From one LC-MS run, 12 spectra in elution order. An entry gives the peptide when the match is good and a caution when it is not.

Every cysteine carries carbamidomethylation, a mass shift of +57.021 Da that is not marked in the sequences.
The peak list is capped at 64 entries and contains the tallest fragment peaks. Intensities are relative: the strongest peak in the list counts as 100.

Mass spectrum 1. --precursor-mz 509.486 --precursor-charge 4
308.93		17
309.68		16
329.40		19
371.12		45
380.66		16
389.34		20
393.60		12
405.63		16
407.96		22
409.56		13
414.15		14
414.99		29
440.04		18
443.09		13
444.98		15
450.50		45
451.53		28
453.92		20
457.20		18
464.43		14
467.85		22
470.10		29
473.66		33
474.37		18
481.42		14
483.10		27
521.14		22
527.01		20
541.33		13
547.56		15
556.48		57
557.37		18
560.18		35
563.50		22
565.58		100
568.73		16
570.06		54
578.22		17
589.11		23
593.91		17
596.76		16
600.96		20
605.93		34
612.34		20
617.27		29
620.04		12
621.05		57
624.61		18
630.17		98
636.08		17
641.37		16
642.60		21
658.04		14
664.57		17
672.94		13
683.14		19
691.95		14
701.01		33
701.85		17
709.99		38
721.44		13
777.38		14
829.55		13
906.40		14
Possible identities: {"KAEQCCEETASSISLHGK": 0.99}
Interpreted peaks:
- 389.34: b_6 2+
- 450.50: y_9 2+
- 453.92: b_7 2+
- 457.20: b_4
- 473.66: y_13 3+
- 541.33: y_5
- 565.58: y_11 2+
- 568.73: b_9 2+
- 617.27: b_5
- 630.17: y_12 2+
- 709.99: y_13 2+
- 777.38: b_6
- 906.40: b_7

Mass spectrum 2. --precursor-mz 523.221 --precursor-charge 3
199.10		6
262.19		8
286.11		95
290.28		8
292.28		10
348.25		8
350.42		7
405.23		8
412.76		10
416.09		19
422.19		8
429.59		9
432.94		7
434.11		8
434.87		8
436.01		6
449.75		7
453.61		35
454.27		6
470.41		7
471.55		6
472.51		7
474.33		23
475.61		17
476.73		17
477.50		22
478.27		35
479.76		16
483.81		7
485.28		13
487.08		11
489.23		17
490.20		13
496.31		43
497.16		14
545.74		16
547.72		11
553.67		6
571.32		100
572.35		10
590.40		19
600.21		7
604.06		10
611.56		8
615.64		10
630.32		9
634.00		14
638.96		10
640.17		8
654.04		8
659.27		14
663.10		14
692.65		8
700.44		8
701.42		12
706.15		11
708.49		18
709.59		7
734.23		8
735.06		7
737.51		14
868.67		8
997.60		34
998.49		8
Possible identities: {"KYWN[+0.9840]DCEPPDSR": 0.95}
Interpreted peaks:
- 262.19: y_2
- 286.11: y_5 2+
- 292.28: b_2
- 434.87: b_6 2+
- 474.33: y_4
- 478.27: b_3
- 545.74: y_9 2+
- 547.72: b_8 2+
- 571.32: y_5
- 572.35: y_5 13C
- 638.96: y_10 2+
- 654.04: b_10 2+
- 700.44: y_6
- 708.49: b_5
- 709.59: b_5 13C
- 997.60: b_7
- 998.49: b_7 13C

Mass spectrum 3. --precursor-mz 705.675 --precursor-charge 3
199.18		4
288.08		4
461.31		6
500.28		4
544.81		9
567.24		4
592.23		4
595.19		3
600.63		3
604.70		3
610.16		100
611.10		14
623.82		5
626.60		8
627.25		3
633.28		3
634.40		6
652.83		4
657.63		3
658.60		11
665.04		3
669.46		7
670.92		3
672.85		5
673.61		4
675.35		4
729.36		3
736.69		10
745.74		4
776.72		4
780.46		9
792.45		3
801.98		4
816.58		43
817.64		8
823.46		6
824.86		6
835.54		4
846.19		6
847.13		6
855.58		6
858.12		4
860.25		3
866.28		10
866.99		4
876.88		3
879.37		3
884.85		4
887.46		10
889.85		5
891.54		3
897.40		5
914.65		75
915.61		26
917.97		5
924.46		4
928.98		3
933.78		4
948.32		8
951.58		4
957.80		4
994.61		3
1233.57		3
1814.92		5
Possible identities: {"[+27.9949]-CVPVCGVPREPFEEKQR": 0.35}
Interpreted peaks:
- 288.08: b_2
- 544.81: y_13 3+
- 610.16: y_9 2+ or y_15 3+
- 658.60: y_10 2+
- 736.69: y_12 2+
- 816.58: y_13 2+
- 866.28: y_14 2+
- 879.37: b_8-H2O
- 897.40: b_8
- 914.65: y_15 2+

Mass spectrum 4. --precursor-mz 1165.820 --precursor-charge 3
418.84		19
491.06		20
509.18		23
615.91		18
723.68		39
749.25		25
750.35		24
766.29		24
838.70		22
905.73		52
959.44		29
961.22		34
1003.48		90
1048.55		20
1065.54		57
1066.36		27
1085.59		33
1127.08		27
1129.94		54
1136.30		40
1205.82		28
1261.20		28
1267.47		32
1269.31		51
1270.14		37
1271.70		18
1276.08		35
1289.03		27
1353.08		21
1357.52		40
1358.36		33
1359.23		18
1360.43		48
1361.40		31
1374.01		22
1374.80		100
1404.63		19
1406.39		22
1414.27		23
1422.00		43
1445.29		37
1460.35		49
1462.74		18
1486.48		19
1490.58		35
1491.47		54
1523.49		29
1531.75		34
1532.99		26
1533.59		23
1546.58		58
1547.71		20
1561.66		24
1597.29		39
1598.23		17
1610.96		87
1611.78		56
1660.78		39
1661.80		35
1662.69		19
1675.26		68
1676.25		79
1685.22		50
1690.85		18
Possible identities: {"[+27.9949]-CNMGYEYSERGDAVCTESGWRPLPSCEEK": 0.75}
Interpreted peaks:
- 491.06: b_4
- 723.68: y_12 2+
- 749.25: y_6
- 766.29: b_6-NH3
- 838.70: y_14 2+
- 959.44: y_8
- 961.22: b_16 2+
- 1003.48: y_17 2+
- 1065.54: y_27 3+
- 1269.31: b_21 2+
- 1357.52: y_23 2+
- 1374.01: b_23 2+
- 1422.00: y_24 2+
- 1490.58: b_12
- 1531.75: y_26 2+
- 1533.59: a_13
- 1546.58: b_26 2+
- 1561.66: b_13
- 1597.29: y_27 2+
- 1610.96: b_27 2+
- 1660.78: b_14
- 1661.80: b_14 13C
- 1675.26: b_28 2+

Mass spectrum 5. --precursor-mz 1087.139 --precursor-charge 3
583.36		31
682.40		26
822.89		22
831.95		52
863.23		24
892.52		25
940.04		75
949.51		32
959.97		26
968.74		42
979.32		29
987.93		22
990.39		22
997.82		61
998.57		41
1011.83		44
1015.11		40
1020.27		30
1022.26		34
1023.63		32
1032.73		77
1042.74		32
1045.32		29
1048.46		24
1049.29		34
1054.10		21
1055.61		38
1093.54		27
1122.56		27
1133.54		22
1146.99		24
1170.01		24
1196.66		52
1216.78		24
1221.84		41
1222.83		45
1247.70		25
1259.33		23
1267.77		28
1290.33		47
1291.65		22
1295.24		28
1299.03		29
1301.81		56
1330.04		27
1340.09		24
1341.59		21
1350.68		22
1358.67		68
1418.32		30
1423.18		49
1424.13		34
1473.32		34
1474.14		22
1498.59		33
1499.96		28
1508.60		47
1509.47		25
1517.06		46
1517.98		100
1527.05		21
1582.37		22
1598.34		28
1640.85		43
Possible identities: {"VQSTELCAGHLAGGTDSCQGDSGGPLVCFEK plus a sodium ion in place of a proton (+21.982 Da), site not determined": 0.90}
Interpreted peaks:
- 583.36: y_4
- 682.40: y_5
- 822.89: y_15-H2O 2+
- 831.95: y_15 2+
- 892.52: y_7
- 940.04: y_17 2+
- 949.51: y_8
- 968.74: y_18 2+
- 987.93: y_19-H2O 2+
- 1011.83: y_29 3+
- 1032.73: y_20 2+
- 1093.54: y_10
- 1146.99: b_23-H2O 2+
- 1196.66: b_11
- 1221.84: y_24 2+
- 1267.77: b_12
- 1301.81: y_25 2+
- 1330.04: b_27-H2O 2+
- 1473.32: y_28 2+
- 1517.06: y_29 2+

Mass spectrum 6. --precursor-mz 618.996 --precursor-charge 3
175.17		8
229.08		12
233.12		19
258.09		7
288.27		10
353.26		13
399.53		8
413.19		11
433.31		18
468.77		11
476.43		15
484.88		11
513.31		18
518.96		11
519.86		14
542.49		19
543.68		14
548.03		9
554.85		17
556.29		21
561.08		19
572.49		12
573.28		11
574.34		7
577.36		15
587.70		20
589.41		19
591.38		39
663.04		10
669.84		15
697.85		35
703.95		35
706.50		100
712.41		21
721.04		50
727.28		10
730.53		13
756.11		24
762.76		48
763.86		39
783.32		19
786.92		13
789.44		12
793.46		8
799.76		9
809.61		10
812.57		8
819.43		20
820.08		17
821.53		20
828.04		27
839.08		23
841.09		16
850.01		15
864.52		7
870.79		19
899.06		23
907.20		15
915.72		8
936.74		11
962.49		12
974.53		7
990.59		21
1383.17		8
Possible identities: no reliable match

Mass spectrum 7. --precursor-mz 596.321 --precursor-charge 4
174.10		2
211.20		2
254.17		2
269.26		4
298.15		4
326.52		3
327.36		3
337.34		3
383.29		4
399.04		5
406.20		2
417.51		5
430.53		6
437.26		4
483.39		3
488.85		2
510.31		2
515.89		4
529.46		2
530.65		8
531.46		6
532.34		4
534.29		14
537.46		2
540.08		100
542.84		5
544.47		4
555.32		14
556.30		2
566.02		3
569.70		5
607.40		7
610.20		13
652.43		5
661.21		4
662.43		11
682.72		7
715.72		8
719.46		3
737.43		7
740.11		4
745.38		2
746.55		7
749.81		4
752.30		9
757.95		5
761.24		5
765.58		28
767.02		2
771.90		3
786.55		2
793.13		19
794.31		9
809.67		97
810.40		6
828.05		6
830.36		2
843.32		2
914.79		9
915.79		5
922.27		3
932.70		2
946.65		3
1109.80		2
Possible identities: {"K[+27.9949]GEVLPLPEANFPSFPLPHHK": 0.35, "[+27.9949]-KGEVLPLPEANFPSFPLPHHK": 0.15}
The peaks do not settle the modification site.
Interpreted peaks, assuming the first:
- 530.65: y_9 2+
- 540.08: y_14 3+
- 555.32: b_5
- 556.30: b_5 13C
- 610.20: y_16 3+
- 652.43: b_6
- 662.43: b_12 2+
- 752.30: y_13-H2O 2+ or y_13-NH3 2+
- 765.58: b_7
- 809.67: y_14 2+
- 828.05: b_15 2+
- 914.79: y_16 2+

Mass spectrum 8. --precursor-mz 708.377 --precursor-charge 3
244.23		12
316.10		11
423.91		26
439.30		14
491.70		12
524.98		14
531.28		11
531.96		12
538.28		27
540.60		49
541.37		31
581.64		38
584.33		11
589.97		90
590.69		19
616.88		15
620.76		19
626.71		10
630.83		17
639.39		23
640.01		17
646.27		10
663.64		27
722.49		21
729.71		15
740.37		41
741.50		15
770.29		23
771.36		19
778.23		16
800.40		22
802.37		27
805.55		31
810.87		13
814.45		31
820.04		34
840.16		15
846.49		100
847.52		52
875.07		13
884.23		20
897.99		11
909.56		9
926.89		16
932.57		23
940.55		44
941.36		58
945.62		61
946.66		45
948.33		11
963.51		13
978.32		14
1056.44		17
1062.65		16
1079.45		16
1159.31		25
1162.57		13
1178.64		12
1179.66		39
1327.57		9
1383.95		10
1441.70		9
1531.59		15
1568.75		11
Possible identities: {"VVNNSPQ[+0.9840]PQNVVFDVQIPK": 0.50, "VVNN[+0.9840]SPQPQNVVFDVQIPK": 0.20, "VVN[+0.9840]NSPQPQNVVFDVQIPK": 0.15}
The peaks do not settle the modification site.
Interpreted peaks, assuming the first:
- 244.23: y_2
- 423.91: y_7 2+
- 531.28: b_10-H2O 2+
- 540.60: b_10 2+
- 584.33: y_5
- 589.97: b_11 2+
- 639.39: b_12 2+
- 722.49: b_7-H2O
- 740.37: b_7
- 741.50: b_7 13C
- 770.29: b_14 2+
- 805.55: y_14 2+
- 820.04: b_15 2+
- 840.16: y_15-H2O 2+
- 846.49: y_7
- 847.52: y_7 13C
- 875.07: b_16-H2O 2+
- 884.23: b_16 2+
- 940.55: b_17 2+
- 945.62: y_8
- 946.66: y_8 13C
- 1079.45: b_10
- 1178.64: b_11
- 1383.95: y_12

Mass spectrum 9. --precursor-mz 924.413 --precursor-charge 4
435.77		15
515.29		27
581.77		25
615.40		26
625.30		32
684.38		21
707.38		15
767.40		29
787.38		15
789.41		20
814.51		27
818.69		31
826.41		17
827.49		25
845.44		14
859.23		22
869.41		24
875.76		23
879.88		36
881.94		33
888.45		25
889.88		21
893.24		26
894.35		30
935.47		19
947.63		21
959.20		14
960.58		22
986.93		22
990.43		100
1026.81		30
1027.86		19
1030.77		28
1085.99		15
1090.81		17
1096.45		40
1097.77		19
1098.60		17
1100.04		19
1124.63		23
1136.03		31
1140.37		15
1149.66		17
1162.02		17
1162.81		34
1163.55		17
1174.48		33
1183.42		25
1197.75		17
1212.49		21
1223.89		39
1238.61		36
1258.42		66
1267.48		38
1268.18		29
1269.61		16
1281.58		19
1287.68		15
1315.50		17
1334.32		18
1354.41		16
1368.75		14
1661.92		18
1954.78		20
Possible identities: {"ADDKVYPGEQYTYMLLATEEQSPGEGDGN[+0.9840]CVTR": 0.65}
Interpreted peaks:
- 581.77: y_11 2+
- 625.30: y_12 2+
- 684.38: b_12 2+
- 707.38: y_6
- 789.41: b_7
- 818.69: y_15 2+
- 935.47: b_16-H2O 2+
- 990.43: y_9-H2O
- 1030.77: b_18 2+
- 1085.99: b_19-H2O 2+
- 1162.81: y_11
- 1223.89: b_21 2+
- 1238.61: a_11
- 1267.48: b_22 2+
- 1287.68: y_23-H2O 2+
- 1315.50: b_23 2+

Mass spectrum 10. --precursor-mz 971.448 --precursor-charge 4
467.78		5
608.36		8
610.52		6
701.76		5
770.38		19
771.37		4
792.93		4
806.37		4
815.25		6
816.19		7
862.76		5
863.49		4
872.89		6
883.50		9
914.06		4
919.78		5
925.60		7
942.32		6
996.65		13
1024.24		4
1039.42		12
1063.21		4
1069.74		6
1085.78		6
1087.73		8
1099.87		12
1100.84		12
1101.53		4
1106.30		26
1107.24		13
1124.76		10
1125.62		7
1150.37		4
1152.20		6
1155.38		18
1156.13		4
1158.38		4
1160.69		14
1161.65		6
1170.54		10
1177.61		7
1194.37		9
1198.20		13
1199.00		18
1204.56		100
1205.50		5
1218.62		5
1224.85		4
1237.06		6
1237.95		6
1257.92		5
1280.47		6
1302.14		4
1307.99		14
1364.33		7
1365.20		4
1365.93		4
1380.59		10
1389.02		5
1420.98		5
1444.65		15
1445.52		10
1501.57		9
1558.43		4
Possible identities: {"LCFFPFVEN[-17.0265]GHSESSGQTHLEGDTVQIICNTGYR": 0.25, "LCFFPFVENGHSESSGQ[-17.0265]THLEGDTVQIICNTGYR": 0.05, "LCFFPFVENGHSESSGQTHLEGDTVQ[-17.0265]IICNTGYR": 0.05}
The peaks do not settle the modification site.
Interpreted peaks, assuming the first:
- 610.52: y_5
- 770.38: y_6
- 771.37: y_6 13C
- 883.50: y_7
- 996.65: y_8
- 1106.30: y_30 3+
- 1124.76: y_9
- 1125.62: y_9 13C
- 1177.61: b_10-NH3
- 1194.37: b_21 2+
- 1380.59: b_25 2+

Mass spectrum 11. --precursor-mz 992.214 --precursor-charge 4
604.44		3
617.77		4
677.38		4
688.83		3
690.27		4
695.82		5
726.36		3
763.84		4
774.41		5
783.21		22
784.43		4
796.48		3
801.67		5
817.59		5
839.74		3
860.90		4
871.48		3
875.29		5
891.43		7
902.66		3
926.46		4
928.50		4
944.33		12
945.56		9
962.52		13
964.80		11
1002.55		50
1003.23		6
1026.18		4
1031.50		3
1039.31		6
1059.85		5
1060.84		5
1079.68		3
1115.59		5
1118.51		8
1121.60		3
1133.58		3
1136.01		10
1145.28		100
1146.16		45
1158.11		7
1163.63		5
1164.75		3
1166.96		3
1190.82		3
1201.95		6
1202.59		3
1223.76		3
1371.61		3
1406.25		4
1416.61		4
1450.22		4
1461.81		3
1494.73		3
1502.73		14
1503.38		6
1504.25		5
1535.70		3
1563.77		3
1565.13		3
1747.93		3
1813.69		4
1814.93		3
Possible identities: {"CSGTEASVVAPPPVVLLPDVETPSEEDCMFGN[+0.9840]GKGYR": 0.70}
Interpreted peaks:
- 891.43: b_9
- 962.52: b_10
- 1002.55: y_27 3+
- 1039.31: y_18 2+
- 1136.01: y_20-H2O 2+
- 1145.28: y_20 2+
- 1190.82: y_10
- 1201.95: y_21 2+
- 1502.73: y_27 2+
- 1563.77: y_13
- 1565.13: b_16
- 1747.93: y_15

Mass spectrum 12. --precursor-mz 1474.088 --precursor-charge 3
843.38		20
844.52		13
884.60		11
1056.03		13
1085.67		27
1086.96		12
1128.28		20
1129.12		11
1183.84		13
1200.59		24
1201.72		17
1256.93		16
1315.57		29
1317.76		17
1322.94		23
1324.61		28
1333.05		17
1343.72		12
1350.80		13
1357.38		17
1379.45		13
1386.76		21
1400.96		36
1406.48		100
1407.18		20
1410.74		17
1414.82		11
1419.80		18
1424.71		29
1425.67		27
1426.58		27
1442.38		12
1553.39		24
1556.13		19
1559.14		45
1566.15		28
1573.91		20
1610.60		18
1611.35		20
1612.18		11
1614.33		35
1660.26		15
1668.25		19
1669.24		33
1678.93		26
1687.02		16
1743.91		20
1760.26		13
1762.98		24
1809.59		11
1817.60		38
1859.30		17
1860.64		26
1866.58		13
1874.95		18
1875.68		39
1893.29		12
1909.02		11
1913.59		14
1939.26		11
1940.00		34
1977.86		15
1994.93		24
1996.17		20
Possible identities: {"GFPIKEDFLEQSEQLFGAKPVSLTGKQ[+0.9840]EDDLANINQWVK": 0.55, "GFPIKEDFLEQSEQ[+0.9840]LFGAKPVSLTGKQEDDLANINQWVK": 0.05}
The peaks do not settle the modification site.
Interpreted peaks, assuming the first:
- 1085.67: y_9
- 1200.59: y_10
- 1201.72: y_10 13C
- 1256.93: y_23 2+
- 1315.57: y_11
- 1386.76: y_25 2+
- 1406.48: y_37 3+
- 1424.71: b_26 2+
- 1426.58: y_12-H2O
- 1553.39: b_28 2+
- 1559.14: y_28 2+
- 1573.91: y_13
- 1668.25: b_30 2+
- 1743.91: y_31 2+ or b_15-H2O
- 1760.26: b_32 2+
- 1817.60: y_32 2+ or b_33 2+
- 1874.95: y_33 2+
- 1909.02: b_16

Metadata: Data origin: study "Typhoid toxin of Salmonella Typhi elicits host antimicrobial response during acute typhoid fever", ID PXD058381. Organism: Homo sapiens. Plasma immunodepleted of 14 abundant proteins (MARS-14), acetone precipitated, S-Trap trypsin digestion; nanoLC (125 min gradient, C18) on Orbitrap Elite, label-free quantification with MaxQuant. Sample conditions: material: blood plasma, immunodepleted of 14 abundant proteins. Enzyme: trypsin. Acquired on LTQ Orbitrap Elite with CID. Low-resolution MS/MS; allow 0.5 m/z on fragment masses.